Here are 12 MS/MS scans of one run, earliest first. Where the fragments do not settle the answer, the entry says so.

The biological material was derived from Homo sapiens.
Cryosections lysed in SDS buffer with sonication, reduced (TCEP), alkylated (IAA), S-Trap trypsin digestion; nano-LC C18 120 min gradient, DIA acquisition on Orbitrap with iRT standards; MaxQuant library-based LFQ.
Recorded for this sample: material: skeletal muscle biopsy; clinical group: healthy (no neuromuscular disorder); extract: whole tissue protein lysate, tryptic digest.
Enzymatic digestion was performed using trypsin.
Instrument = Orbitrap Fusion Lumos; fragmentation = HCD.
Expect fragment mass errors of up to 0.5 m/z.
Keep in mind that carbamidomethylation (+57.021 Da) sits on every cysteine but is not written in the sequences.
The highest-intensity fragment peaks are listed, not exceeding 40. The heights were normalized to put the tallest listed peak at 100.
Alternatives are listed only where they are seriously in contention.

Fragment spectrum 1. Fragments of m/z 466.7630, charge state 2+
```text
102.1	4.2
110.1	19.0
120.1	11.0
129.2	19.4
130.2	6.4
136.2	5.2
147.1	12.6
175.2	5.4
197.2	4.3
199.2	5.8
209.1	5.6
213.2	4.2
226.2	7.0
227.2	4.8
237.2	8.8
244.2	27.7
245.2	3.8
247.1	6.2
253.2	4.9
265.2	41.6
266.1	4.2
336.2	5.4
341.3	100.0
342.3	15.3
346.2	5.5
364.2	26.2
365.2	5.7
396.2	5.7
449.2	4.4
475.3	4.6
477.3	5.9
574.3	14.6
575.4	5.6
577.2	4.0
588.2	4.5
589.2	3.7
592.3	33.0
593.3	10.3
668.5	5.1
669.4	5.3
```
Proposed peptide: [+27.9949]-VHVIDPPK 0.85; or other 0.15
Calculated mass: 931.5127 Da
Mass error: -1.4 ppm
From protein: Myosin-binding protein C, slow-type (MYBPC1, Q00872)
Species: Homo sapiens
Precursor neutral mass: 931.511 Da
Order not fixed by the main ion series: V1-H2
Peak identities: 341.3 is y3 | 265.2 is b2 | 592.3 is b5 | 244.2 is y2 | 364.2 is b3 | 129.2 is y1-H2O | 110.1 is imm H | 574.3 is b5-H2O | 147.1 is y1 | 593.3 is b5 iso1 | 237.2 is a2 | 226.2 is y2-H2O | 247.1 is b2-H2O | 477.3 is b4 | 365.2 is b3 iso1 | 575.4 is b5-H2O iso1 | 346.2 is b3-H2O | 668.5 is y6

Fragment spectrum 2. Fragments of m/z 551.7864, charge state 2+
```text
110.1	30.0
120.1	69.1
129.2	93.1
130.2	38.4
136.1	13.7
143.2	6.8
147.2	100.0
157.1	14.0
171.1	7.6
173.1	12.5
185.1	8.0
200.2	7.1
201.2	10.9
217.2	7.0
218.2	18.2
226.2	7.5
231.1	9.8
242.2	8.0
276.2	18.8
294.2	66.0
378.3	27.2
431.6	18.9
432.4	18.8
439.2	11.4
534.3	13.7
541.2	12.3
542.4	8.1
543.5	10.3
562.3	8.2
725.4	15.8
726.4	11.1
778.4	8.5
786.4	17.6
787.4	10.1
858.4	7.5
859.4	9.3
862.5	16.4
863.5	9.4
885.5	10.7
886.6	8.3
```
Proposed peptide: [+27.9949]-LVHYMNVAK 0.80; or other 0.20
Precursor neutral mass: 1101.558 Da
Peak identities: 147.2 is y1 | 129.2 is y1-H2O | 110.1 is imm H | 378.3 is b3 | 218.2 is y2 | 786.4 is b6 | 862.5 is y7 | 725.4 is y6 | 136.1 is imm Y | 541.2 is b4 | 201.2 is y2-NH3 | 885.5 is b7 | 787.4 is b6 iso1 | 863.5 is y7 iso1 | 562.3 is y5 | 200.2 is y2-H2O

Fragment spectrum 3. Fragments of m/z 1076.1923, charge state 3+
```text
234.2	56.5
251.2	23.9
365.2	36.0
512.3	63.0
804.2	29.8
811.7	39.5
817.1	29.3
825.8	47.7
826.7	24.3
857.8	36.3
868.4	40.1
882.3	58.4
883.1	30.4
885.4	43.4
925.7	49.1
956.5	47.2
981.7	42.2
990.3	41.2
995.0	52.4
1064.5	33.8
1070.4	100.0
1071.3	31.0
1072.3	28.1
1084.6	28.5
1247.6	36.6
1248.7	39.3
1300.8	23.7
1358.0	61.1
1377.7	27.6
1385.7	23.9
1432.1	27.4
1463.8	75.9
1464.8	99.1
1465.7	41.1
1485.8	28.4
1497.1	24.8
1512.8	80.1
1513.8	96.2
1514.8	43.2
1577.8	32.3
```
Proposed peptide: EDEELLRPVTTTQHLSEYKSELDFMSK via the M+1 peak 0.40; or EDEELLRPVTTTQ[+0.9840]HLSEYKSELDFMSK 0.25; or other 0.35
Deamidation and a 13C precursor both add about 1 Da.
Precursor neutral mass: 3225.555 Da (M+1 peak)
Peak identities under the best match: 1512.8 is b13 | 1463.8 is y12 | 512.3 is y4 | 1358.0 is b23 2+ | 882.3 is b15 2+ | 234.2 is y2 | 925.7 is b16 2+ | 825.8 is b14 2+ | 956.5 is y8 | 885.4 is b7 | 990.3 is b17 2+ | 868.4 is b7-NH3 | 1247.6 is y10 | 857.8 is y14 2+ | 365.2 is y3 | 817.1 is b14-NH3 2+ | 1084.6 is y9 | 1497.1 is b25 2+

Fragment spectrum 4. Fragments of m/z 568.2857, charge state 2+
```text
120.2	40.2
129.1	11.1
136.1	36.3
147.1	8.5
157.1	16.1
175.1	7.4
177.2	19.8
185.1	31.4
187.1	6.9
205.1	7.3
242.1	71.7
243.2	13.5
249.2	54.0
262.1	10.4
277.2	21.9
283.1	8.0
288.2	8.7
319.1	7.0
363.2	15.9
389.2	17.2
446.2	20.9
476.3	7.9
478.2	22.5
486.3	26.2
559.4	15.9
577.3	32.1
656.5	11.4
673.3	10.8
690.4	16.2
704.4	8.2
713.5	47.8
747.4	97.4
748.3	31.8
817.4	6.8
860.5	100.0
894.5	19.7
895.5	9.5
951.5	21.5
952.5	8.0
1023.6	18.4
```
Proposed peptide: [+27.9949]-GVGFGLVDSEK 0.90
Calculated mass: 1134.5557 Da
Mass error: +1.0 ppm
From protein: Calsequestrin-1 (CASQ1, P31415)
Species: Homo sapiens
Precursor neutral mass: 1134.557 Da
Order not fixed by the main ion series: G1-V2
Peak identities: 860.5 is b9 | 747.4 is y7 | 242.1 is b3 | 120.2 is imm F | 577.3 is y5 | 748.3 is y7 iso1 | 185.1 is b2 | 478.2 is y4 | 951.5 is y9 | 446.2 is b5 | 894.5 is y8 | 389.2 is b4 | 690.4 is y6 | 157.1 is a2 | 363.2 is y3 | 129.1 is y1-H2O | 673.3 is y6-NH3 | 895.5 is y8 iso1 | 147.1 is y1 | 952.5 is y9 iso1 | 476.3 is y9 2+

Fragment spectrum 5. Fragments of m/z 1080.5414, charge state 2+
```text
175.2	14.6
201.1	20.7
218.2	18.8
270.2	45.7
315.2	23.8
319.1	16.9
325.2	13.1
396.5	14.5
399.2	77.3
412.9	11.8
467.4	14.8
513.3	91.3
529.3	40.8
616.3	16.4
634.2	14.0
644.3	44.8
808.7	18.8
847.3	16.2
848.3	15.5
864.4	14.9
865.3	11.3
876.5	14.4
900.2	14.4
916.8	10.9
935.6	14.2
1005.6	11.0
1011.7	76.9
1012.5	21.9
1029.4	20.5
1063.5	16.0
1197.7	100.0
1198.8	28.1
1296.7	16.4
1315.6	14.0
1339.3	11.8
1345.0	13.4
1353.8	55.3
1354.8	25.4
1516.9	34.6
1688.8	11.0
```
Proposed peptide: [+27.9949]-VAAENMYGVGEPVQASPITAK 0.90
Calculated mass: 2159.0569 Da
Mass error: +5.3 ppm
From protein: Titin (TTN, Q8WZ42)
Species: Homo sapiens
Precursor neutral mass: 2159.068 Da
Order not fixed by the main ion series: V1-A3, G10-E11, P12-S16, P17-I18, A20-K21
Peak identities: 1197.7 is y12 | 513.3 is b5 | 399.2 is b4 | 1011.7 is y10 | 1353.8 is y14 | 270.2 is b3 | 644.3 is b6 | 529.3 is y5 | 1516.9 is y15 | 1198.8 is y12 iso1 | 1354.8 is y14 iso1 | 1012.5 is y10 iso1 | 201.1 is y2-NH3 | 218.2 is y2 | 319.1 is y3 | 1296.7 is y13 | 616.3 is y6 or a6 | 847.3 is b8-NH3 | 864.4 is b8

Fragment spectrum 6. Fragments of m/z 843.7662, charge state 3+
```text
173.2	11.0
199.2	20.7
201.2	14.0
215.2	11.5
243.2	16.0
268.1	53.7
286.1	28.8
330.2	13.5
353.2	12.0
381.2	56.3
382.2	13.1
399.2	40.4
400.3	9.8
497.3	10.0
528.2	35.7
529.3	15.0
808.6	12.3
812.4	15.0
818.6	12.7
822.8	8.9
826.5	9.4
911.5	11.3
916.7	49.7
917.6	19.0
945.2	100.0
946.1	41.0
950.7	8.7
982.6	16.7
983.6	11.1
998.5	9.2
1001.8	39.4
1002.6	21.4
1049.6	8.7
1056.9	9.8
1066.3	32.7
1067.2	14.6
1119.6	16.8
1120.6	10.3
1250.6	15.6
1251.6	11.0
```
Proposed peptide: [+27.9949]-VASIEIGPVSGQIMHAVGEEGGHVK 0.85; or other 0.15
Calculated mass: 2528.2693 Da
Mass error: +2.9 ppm
From protein: Titin (TTN, Q8WZ42)
Species: Homo sapiens
Precursor neutral mass: 2528.277 Da
Order not fixed by the main ion series: V1-A2, P8-V9, S10-I13, G18-E20, G21-K25
Peak identities: 945.2 is y19 2+ | 381.2 is b4-H2O | 268.1 is b3-H2O | 916.7 is y18 2+ | 399.2 is b4 | 1001.8 is y20 2+ | 528.2 is b5 | 1066.3 is y21 2+ | 286.1 is b3 | 199.2 is b2 | 1119.6 is y11 | 982.6 is y10 | 1250.6 is y12 | 812.4 is y8 | 529.3 is b5 iso1 | 382.2 is b4-H2O iso1 | 818.6 is y16 2+ | 911.5 is y9 | 983.6 is y10 iso1 | 1251.6 is y12 iso1 | 1120.6 is y11 iso1 | 497.3 is y5 | 400.3 is b4 iso1

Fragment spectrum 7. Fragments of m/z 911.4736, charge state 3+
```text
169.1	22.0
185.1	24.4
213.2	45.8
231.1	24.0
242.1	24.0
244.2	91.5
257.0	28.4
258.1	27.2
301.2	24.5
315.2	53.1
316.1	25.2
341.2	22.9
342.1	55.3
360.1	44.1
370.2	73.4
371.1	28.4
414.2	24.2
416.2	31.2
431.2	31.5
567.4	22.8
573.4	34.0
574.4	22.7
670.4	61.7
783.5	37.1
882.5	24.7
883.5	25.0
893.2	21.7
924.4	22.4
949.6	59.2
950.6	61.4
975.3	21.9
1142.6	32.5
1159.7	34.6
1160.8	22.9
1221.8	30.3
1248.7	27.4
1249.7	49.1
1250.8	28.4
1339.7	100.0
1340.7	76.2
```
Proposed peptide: ETFASTASQLHSNVVNYVQQIVAPK via the M+1 peak 0.55; or ETFASTASQ[+0.9840]LHSNVVNYVQQIVAPK 0.15; or ETFASTASQLHSN[+0.9840]VVNYVQQIVAPK 0.15; or ETFASTASQLHSNVVN[+0.9840]YVQQIVAPK 0.05; or other 0.10
From protein: Aminopeptidase B (RNPEP, Q9H4A4)
Species: Homo sapiens
Precursor neutral mass: 2731.399 Da (M+1 peak)
Peak identities under the best match: 244.2 is y2 | 315.2 is y3 | 213.2 is b2-H2O | 360.1 is b3-H2O | 783.5 is y7 | 1159.7 is y10 or b21 2+ | 1142.6 is y21 2+ | 431.2 is b4-H2O | 882.5 is y8 | 414.2 is y4 | 231.1 is b2 | 975.3 is b18 2+

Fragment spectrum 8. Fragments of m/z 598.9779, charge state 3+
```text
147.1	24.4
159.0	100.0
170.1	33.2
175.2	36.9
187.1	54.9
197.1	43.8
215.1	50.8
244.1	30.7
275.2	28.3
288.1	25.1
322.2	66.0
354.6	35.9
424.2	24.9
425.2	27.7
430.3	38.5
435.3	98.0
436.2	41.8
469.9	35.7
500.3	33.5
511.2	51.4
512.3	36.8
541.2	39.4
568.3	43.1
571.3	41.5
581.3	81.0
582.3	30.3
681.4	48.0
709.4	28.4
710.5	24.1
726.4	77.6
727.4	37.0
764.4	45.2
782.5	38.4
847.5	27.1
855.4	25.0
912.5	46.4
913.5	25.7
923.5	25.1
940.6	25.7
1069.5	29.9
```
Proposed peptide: [+27.9949]-FVVHGLTTGEQYIFR 0.70; or other 0.30
Precursor neutral mass: 1793.912 Da
Peak identities: 435.3 is y3 | 726.4 is y5 | 322.2 is y2 | 511.2 is b4 | 681.4 is b6 | 912.5 is y7 | 568.3 is b5 | 782.5 is b7 | 727.4 is y5 iso1 | 175.2 is y1 | 1069.5 is b10 | 709.4 is y5-NH3 | 275.2 is b2 | 913.5 is y7 iso1 | 940.6 is b9 | 855.4 is y6

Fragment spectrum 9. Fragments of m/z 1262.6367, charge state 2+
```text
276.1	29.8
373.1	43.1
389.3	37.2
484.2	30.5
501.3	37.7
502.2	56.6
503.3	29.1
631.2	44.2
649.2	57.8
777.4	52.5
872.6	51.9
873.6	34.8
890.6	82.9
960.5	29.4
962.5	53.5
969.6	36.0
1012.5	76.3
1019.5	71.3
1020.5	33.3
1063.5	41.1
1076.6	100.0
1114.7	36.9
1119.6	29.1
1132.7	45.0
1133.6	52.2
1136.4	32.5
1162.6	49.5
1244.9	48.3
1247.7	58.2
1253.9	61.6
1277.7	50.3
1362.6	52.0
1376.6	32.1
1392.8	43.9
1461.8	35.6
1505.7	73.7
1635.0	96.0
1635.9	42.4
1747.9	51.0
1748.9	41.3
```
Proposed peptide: [+27.9949]-EKSEFKLELDDVTSNMEQIIK 0.65; or EK[+27.9949]SEFKLELDDVTSNMEQIIK 0.20; or other 0.15
The doubt is over which residue is modified.
Precursor neutral mass: 2523.259 Da
Peak identities under the best match: 1076.6 is y18 2+ or b18 2+ | 1635.0 is y14 | 890.6 is b7 | 1012.5 is b17 2+ or y17 2+ | 1505.7 is y13 | 1019.5 is b8 | 1253.9 is parent-H2O 2+ | 1247.7 is b10 | 649.2 is b5 | 502.2 is b4 | 962.5 is y8 | 777.4 is b6 | 1362.6 is b11 | 872.6 is b7-H2O | 1747.9 is y15 | 1277.7 is y11 | 1162.6 is y10 | 1132.7 is b9 | 631.2 is b5-H2O | 1392.8 is y12 | 373.1 is b3 or y3 | 1635.9 is y14 iso1 | 1748.9 is y15 iso1 | 1063.5 is y9 | 501.3 is y4 | 1461.8 is b12 | 873.6 is b7-H2O iso1 | 1020.5 is b8 iso1 | 484.2 is b4-H2O

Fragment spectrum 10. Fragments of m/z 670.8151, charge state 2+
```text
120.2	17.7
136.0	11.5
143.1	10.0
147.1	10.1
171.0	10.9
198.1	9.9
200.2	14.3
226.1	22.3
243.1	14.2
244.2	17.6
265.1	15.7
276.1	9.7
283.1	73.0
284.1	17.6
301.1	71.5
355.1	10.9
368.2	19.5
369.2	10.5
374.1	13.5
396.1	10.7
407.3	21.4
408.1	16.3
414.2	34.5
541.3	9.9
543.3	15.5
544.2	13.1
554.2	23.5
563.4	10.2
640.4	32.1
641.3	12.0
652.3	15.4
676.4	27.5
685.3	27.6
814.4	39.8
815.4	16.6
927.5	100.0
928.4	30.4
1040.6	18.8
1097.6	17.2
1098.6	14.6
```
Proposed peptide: [+27.9949]-NTGIIEMFMEK 0.85; or other 0.15
Calculated mass: 1339.6152 Da
Mass error: +0.3 ppm
From protein: Myomesin-1 (MYOM1, P52179)
Species: Homo sapiens
Precursor neutral mass: 1339.616 Da
Order not fixed by the main ion series: none
Peak identities: 927.5 is y7 | 283.1 is b3-H2O | 301.1 is b3 | 814.4 is y6 | 414.2 is b4 | 928.4 is y7 iso1 | 685.3 is y5 | 554.2 is y4 | 226.1 is b2-H2O | 407.3 is y3 | 1040.6 is y8 | 120.2 is imm F | 244.2 is b2 | 1097.6 is y9 | 815.4 is y6 iso1 | 1098.6 is y9 iso1 | 147.1 is y1 | 143.1 is b1 | 276.1 is y2

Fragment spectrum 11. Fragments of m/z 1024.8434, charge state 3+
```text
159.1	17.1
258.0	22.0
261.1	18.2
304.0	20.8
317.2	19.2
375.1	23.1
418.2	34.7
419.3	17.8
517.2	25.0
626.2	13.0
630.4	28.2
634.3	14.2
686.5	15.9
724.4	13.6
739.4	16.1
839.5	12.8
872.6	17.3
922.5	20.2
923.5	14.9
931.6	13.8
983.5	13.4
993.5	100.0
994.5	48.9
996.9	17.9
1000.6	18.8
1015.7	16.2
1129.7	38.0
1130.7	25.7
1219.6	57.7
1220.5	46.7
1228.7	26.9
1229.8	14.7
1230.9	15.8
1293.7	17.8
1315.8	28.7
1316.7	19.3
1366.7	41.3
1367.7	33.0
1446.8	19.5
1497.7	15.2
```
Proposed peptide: [+27.9949]-QFAPIHAEAPEFMEMSVEQEILVTGIK 0.85; or other 0.15
Calculated mass: 3071.4984 Da
Mass error: +3.2 ppm
From protein: ATP synthase F(1) complex subunit beta, mitochondrial (ATP5F1B, P06576)
Species: Homo sapiens
Precursor neutral mass: 3071.508 Da
Order not fixed by the main ion series: Q1-A3, P4-E8, P10-E11, E20-I21, L22-V23, G25-K27
Peak identities: 993.5 is b9 | 1219.6 is b11 | 994.5 is b9 iso1 | 1220.5 is b11 iso1 | 1366.7 is b12 | 1129.7 is y10 | 418.2 is y4 | 1367.7 is b12 iso1 | 1315.8 is y12 | 630.4 is y6 | 1228.7 is y11 | 1130.7 is y10 iso1 | 375.1 is b3 | 922.5 is b8 | 1446.8 is y13 | 1316.7 is y12 iso1 | 317.2 is y3 | 1000.6 is y9 | 872.6 is y8 | 159.1 is y3 2+ | 1497.7 is b13 | 923.5 is b8 iso1 | 1229.8 is y11 iso1

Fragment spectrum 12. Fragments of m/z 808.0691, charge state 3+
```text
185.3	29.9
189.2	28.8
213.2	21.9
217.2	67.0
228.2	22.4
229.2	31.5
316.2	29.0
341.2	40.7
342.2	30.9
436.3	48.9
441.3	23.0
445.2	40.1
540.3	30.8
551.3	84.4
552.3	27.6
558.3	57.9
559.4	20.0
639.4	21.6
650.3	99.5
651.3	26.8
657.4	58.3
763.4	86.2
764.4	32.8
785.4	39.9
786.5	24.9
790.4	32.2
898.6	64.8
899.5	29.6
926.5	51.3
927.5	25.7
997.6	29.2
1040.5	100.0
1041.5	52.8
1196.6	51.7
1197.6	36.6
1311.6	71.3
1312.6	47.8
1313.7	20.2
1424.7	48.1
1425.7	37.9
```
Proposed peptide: SEVELVQIVIDGVN[+0.9840]YLVDCEK 0.80; or SEVELVQIVIDGVNYLVDCEK via the M+1 peak 0.10; or other 0.10
Deamidation and a 13C precursor both add about 1 Da.
From protein: Creatine kinase S-type, mitochondrial (CKMT2, P17540)
Species: Homo sapiens
Precursor neutral mass: 2421.185 Da
Peak identities under the best match: 650.3 is y5 | 763.4 is y6 | 551.3 is y4 | 217.2 is b2 | 898.6 is b8 | 657.4 is b6 | 558.3 is b5 | 1041.5 is y8 | 926.5 is y7 | 436.3 is y3 | 445.2 is b4 | 785.4 is b7 | 764.4 is y6 iso1 | 540.3 is b5-H2O | 899.5 is b8 iso1 | 997.6 is b9 | 316.2 is b3 | 189.2 is a2 | 552.3 is y4 iso1 | 651.3 is y5 iso1 | 927.5 is y7 iso1 | 786.5 is b7 iso1 | 639.4 is b6-H2O | 559.4 is b5 iso1